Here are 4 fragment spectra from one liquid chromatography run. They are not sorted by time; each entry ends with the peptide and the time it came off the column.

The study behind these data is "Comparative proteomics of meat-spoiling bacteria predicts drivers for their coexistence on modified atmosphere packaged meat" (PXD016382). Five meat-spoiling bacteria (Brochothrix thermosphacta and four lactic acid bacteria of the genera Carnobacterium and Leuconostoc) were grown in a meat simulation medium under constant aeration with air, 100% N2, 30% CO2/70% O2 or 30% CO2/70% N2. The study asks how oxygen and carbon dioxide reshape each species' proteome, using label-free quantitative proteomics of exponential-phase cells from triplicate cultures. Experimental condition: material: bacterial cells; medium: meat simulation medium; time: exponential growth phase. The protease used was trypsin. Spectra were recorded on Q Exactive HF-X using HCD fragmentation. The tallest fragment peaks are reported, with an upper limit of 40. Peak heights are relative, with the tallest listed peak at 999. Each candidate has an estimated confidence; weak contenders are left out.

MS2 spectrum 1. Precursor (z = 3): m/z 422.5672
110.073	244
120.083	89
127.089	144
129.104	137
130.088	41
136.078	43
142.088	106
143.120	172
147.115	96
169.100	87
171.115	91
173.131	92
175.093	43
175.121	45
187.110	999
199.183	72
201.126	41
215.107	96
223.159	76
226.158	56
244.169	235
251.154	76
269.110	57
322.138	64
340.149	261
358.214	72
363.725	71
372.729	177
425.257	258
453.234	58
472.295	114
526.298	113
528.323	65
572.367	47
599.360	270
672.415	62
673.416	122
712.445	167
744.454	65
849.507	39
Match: DVAMHIAAVNPK [99%]
Assigned peaks:
110.07,imm(H)
129.10,y1-H2O
130.09,y1-NH3
143.12,VA-CO internal
147.12,y1
171.12,VA internal
187.11,a2
215.11,b2
223.16,HI-CO internal
226.16,y2-H2O
244.17,y2
251.15,HI internal
269.11,MH internal
340.15,AMH internal
358.21,y3
425.26,y8(2+)
453.23,AMHI internal
526.30,y10(2+)
528.32,y5
599.36,y6
712.45,y7
849.51,y8
Eluted at 39.5 min

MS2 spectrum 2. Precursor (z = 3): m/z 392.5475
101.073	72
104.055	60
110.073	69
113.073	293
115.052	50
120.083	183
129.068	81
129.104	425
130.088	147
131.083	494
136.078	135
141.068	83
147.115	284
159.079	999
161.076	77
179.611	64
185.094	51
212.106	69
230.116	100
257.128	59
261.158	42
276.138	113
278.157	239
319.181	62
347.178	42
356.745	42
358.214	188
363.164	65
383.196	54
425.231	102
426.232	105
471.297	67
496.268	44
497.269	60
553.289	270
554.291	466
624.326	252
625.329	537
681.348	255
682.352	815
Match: M[Oxidation]SNDIKLPGGK [99%]
Assigned peaks:
104.06,imm(M)
129.10,y1-H2O
130.09,y1-NH3
131.08,y3(2+)
147.12,y1
179.61,y4(2+)
261.16,y3
356.75,y7(2+)
358.21,y4
471.30,y5
Probable second peptide in the scan: TGAGAFMK [z=2] - b2 159.08, b3 230.12, y2 278.16, y3 425.23, y4 496.27, y5 553.29, y6 624.33, y7 681.35
Eluted at 32.9 min

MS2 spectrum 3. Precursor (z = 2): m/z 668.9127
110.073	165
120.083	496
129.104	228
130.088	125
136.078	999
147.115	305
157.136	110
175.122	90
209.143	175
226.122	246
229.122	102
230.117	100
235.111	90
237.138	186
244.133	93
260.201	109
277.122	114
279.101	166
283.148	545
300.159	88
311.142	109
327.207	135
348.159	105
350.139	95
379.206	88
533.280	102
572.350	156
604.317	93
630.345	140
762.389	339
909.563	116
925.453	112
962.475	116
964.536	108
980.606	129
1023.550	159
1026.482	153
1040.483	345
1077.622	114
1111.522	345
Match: ATAIAHTNIALIK [99%]
Assigned peaks:
110.07,imm(H)
129.10,y1-H2O
130.09,y1-NH3
147.12,y1
226.12,b3-H2O
244.13,b3
260.20,y2
909.56,y8
964.54,b10
980.61,y9
1077.62,b11
Eluted at 42.4 min

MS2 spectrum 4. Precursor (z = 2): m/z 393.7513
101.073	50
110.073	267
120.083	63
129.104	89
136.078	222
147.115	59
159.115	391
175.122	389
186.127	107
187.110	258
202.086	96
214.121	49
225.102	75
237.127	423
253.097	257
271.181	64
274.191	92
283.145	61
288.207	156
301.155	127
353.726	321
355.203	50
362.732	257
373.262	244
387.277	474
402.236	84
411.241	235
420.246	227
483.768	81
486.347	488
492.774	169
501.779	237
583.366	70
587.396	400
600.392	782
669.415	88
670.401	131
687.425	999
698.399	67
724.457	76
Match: VSNVVIR [99%]
Assigned peaks:
159.12,a2
175.12,y1
186.13,NV-CO internal
187.11,b2
202.09,SN internal
214.12,NV internal
271.18,y2-NH3
283.15,b3-H2O
288.21,y2
301.16,b3
387.28,y3
486.35,y4
583.37,y5-NH3
600.39,y5
669.42,y6-H2O
670.40,y6-NH3
687.43,y6
Eluted at 32.3 min